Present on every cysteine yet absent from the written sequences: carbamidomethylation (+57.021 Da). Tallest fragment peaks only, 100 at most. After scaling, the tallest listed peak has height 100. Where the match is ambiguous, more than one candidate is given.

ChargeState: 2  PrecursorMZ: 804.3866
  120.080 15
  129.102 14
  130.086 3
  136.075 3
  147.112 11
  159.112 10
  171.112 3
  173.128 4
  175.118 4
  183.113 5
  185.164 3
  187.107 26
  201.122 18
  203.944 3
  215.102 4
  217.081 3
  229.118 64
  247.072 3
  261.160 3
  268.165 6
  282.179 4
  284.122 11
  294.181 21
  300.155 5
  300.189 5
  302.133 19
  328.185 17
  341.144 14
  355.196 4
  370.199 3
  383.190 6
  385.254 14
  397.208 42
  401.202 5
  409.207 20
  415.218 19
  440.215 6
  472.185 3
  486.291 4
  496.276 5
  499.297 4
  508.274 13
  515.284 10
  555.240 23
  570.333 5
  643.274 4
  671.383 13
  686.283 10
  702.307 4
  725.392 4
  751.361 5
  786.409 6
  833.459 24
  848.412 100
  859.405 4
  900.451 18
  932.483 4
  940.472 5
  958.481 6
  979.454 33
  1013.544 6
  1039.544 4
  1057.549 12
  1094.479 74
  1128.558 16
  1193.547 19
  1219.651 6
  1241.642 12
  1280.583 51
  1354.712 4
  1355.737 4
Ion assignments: 120.080 is imm. F | 129.102 is y1-H2O | 130.086 is y1-NH3 | 147.112 is y1 | 159.112 is internal VS-CO | 187.107 is internal VS | 201.122 is a2 | 215.102 is internal DV | 229.118 is b2 | 247.072 is internal DM | 284.122 is internal DVS-H2O | 294.181 is y2 | 300.189 is a3 | 302.133 is internal DVS | 328.185 is b3 | 341.144 is internal PNE | 397.208 is b4-H2O | 401.202 is internal DVSV | 409.207 is y3 | 415.218 is b4 | 440.215 is internal PNEV | 472.185 is internal MPNE | 496.276 is b5-H2O | 508.274 is y4 | 555.240 is internal PNEVD | 702.307 is internal PNEVDF | 751.361 is y6 | 848.412 is y7 | 979.454 is y8 | 1094.479 is y9 | 1193.547 is y10 | 1280.583 is y11
Top hit: LDVSVDMPNEVDFK (99%)
Modified residues: none; Matched intensity: 73%; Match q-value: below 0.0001; Source protein: Ubiquitin carboxyl-terminal hydrolase (NEZAVI_LOCUS6695, A0A9P0H709); Residues: 564-577; Species: Nezara viridula; Precursor neutral mass: 1606.759 Da; Stretches of unproven order: L1-D2, N9-E10

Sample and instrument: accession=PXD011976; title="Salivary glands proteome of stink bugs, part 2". This sample is of Nezara viridula origin. Sample details: material: salivary glands; sex and stage: mature female; extract: soluble protein extract, trypsin digest. Digestion was done with trypsin. The instrument in this experiment was Q Exactive Plus.